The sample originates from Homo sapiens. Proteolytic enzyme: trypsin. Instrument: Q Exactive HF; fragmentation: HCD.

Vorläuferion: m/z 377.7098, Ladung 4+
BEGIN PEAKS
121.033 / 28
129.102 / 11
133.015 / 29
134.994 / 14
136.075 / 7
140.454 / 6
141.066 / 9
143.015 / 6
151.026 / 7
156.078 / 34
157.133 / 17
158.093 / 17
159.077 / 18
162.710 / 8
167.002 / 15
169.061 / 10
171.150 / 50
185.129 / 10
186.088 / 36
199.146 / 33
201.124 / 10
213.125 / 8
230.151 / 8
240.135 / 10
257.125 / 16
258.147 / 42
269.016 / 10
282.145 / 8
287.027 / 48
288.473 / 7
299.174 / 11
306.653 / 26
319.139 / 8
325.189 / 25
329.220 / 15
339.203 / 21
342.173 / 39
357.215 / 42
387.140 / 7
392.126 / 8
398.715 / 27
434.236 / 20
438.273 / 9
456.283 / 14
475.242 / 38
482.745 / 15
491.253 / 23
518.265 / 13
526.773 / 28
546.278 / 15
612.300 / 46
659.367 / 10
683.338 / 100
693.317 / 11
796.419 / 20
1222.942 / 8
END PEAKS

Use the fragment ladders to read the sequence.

The 4+ precursor ion, m/z 377.7098, has neutral mass 1506.810 Da.

y ladder from the C-terminus, baseline water + proton = 19.018:
y1 156.078: +137.060 = H
y2 319.139: +163.061 = Y
y3 475.242: +156.103 = R
y4 612.300: +137.058 = H
y5 683.338: +71.038 = A
y6 796.419: +113.081 = L/I
Remaining mass between the last y ion and MH+: 711.40 = unidentified residues

From a start of one proton (1.007), the b ions read from the N-terminal end:
b2 199.146: +198.139 = perhaps V + V
b4 357.215: +158.069 = maybe A + S, or G + T; order not shown
b5 456.283: +99.068 = V

From b 456.283, y 796.419 and the neutral mass: 256.12 = perhaps Q + Q

Together the steps give <198.139><158.069>V<256.12>LAHRYH, with each open stretch written as its mass. L = Leu or Ile.

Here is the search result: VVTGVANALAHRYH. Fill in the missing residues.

198.139 Da is VV, whose residues add up to 198.137.
158.069 Da is TG, whose residues add up to 158.069.
256.12 Da is ANA, whose residues add up to 256.117.
Whole peptide: calculated 1506.806 Da, measured 1506.810.

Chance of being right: 99%
Annotated peaks:
y5	683.338
a2	171.150
y4	612.300
int. VTG	258.147
b4	357.215
y5^2+	342.173
y3	475.242
int. AN	186.088
y1	156.078
b2	199.146
y9^2+	526.773
y6^2+	398.715
y4^2+	306.653
y8^2+	491.253
b4-H2O	339.203
y6	796.419
y7^2+	434.236
int. TG	159.077
int. AN-CO	158.093
int. AL-CO	157.133
int. ANA	257.125
y8-NH3^2+	482.745
a4	329.220
b5	456.283
y9-NH3^2+	518.265
int. NAL	299.174
int. VTG-H2O	240.135
int. VT	201.124
int. AL	185.129
int. TG-H2O	141.066
b5-H2O	438.273
y2	319.139
imm(Y)	136.075